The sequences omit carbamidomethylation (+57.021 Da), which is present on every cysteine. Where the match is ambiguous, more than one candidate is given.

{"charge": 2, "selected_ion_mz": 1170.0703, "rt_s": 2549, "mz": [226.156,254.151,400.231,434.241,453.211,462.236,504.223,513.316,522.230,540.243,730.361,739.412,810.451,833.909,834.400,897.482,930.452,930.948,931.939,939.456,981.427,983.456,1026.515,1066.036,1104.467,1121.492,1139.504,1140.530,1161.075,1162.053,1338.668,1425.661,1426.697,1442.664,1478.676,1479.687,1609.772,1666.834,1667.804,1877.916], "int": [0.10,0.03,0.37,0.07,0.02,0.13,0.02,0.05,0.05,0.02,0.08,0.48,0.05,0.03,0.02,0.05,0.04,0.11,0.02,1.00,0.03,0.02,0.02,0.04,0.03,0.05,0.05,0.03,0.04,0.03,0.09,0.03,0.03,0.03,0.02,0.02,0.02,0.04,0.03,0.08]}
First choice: (pyro)-QPPGVPNGPSSPTNESAPELPQR [confident, 99%]
Elemental formula: C100H155N29O36; Theoretical neutral mass: 2338.1190 Da; Mass error: +3.0 ppm; Share of listed intensity explained: 82%; From protein: WAS/WASL-interacting protein family member 2 (WIPF2, Q8TF74)
Marked peaks: 939.456 = y_18(2+); 739.412 = y_6; 400.231 = y_3; 462.236 = b_5; 930.948 = y_18-NH3(2+); 1338.668 = y_12; 730.361 = b_8; 1877.916 = y_18; 434.241 = a_5; 513.316 = y_4; 810.451 = y_7; 897.482 = y_8; 1066.036 = y_21(2+); 1161.075 = prec-H2O(2+); 930.452 = y_18-H2O(2+); 833.909 = y_16(2+); 1442.664 = b_15; 254.151 = int PGV; 453.211 = int PNGPS; 540.243 = int PNGPSS; 983.456 = b_11-H2O

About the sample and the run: Biological source: Homo sapiens. Digestion was done with trypsin. Fragmentation = HCD.